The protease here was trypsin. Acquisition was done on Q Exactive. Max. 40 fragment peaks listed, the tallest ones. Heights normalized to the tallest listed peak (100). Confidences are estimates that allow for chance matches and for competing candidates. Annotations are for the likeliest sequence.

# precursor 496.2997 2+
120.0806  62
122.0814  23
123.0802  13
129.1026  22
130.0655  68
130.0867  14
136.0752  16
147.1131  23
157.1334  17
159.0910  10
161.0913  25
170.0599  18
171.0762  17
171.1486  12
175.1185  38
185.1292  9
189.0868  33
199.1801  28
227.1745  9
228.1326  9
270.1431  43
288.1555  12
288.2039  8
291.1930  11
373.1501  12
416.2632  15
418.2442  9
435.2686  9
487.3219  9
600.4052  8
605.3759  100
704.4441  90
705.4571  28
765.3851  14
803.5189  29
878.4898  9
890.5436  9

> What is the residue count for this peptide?
Peptide length = 9 residues.

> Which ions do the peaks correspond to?
175.1185,y1
288.2039,y2
435.2686,y3
605.3759,y5
704.4441,y6
803.5189,y7
890.5436,y8
189.0868,b2
288.1555,b3
418.2442,y3-NH3
171.0762,b2-H2O
270.1431,b3-H2O
161.0913,a2
120.0806,F immonium

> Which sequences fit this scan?
TSVVGLFLR
Confidence: 99%

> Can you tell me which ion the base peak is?
m/z 605.3759 is identified as y5, representing the last 5 residues (GLFLR), charge 1+.

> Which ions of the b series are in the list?
b2 and b3.

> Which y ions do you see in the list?
y1, y2, y3, y5, y6, y7 and y8.